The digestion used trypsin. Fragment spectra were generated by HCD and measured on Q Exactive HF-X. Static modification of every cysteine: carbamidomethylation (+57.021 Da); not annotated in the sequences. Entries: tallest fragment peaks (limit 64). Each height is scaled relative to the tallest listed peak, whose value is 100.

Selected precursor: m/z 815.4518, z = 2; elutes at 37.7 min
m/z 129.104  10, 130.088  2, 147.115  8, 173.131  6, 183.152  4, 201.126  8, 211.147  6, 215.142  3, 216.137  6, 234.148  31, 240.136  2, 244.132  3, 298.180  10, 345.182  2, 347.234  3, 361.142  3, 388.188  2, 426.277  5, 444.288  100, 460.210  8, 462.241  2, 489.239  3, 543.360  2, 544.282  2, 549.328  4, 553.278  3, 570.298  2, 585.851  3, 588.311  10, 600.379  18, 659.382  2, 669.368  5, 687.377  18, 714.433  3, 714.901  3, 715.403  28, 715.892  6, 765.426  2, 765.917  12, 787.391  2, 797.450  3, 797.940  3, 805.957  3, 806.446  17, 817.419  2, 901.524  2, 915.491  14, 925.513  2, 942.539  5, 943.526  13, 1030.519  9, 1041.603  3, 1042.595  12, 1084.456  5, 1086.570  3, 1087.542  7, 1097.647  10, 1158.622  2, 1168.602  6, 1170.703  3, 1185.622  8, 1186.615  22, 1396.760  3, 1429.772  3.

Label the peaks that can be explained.
ion	m/z
y1 +K	147.115
y2 +S	234.148
y3 +L	347.234
y4 +P	444.288
y5 +V	543.360
y6 +G	600.379
y7 +N[+0.9840]	715.403
y9 +EV	943.526
y10 +V	1042.595
y11(2+) +K	585.851
y14 +GSD	1429.772
y15(2+) +T	765.917
b2 +VT	201.126
b4 +GS	345.182
b5 +D	460.210
b6 +K	588.311
b7 +V	687.377
b9 +EV	915.491
b10 +N[+0.9840]	1030.519
b11 +G	1087.542
b12 +V	1186.615
b14 +PL	1396.760
y1-H2O	129.104
y1-NH3	130.088
y2-H2O	216.137
y4-H2O	426.277
y8-NH3	797.450
y9-H2O	925.513
b3-H2O	240.136
b6-H2O	570.298
b7-H2O	669.368
b12-H2O	1168.602
a2	173.131
a7	659.382
a12	1158.622
precursor-H2O(2+)	806.446
int(PL-CO)	183.152
int(PL)	211.147
int(DK)	244.132
int(PLS)	298.180
int(TGSD)	361.142
int(GSDK)	388.188

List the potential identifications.
#1 VTGSDKVEVN[+0.9840]GVPLSK [almost certain]

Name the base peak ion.
The peak at m/z 444.288 is assigned to y4, which represents the last 4 residues (PLSK), charge 1+.